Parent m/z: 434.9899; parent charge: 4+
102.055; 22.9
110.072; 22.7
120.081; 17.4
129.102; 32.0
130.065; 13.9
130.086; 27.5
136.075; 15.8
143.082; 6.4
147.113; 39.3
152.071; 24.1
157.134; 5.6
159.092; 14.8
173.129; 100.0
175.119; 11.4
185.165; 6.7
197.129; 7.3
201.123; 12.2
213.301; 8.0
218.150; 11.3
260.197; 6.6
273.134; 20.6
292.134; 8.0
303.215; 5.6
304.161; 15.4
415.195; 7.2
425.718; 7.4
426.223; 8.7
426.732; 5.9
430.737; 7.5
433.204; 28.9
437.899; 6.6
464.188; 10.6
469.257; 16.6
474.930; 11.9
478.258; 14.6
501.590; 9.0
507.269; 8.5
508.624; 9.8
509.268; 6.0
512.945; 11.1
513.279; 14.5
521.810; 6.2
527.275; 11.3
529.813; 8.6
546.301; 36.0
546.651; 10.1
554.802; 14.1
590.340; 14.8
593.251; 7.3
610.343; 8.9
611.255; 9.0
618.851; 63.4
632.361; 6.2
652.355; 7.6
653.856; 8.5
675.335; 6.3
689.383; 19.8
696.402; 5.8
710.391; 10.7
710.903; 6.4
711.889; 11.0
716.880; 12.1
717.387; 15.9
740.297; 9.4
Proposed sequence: SLNWGHRVQLQDRK (high)
Formula: C75H121N27O21
Theoretical neutral mass: 1735.9230 Da
Source protein: Thioredoxin reductase 2, mitochondrial (Txnrd2, Q9JLT4)
Explained peaks:
110.072,H immonium
129.102,y(1)-H2O
130.086,y(1)-NH3
147.113,y(1)
159.092,W immonium
173.129,a(2)
201.123,b(2)
303.215,y(2)
426.223,b(7)^2
430.737,prec-NH3^4
474.930,y(11)^3
512.945,y(12)^3
513.279,LQDR internal
521.810,y(8)^2
546.301,y(4)
590.340,y(9)^2
610.343,y(10)-NH3^2
618.851,y(10)^2
711.889,y(11)^2

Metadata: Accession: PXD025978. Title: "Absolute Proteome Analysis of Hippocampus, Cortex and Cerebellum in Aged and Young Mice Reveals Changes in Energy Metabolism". The sample was taken from Mus musculus. Sample details: strain: C57BL/10J; extract: SDS lysate, MED FASP LysC and trypsin digest. The protease here was trypsin. Data were collected with HCD fragmentation on Q Exactive HF.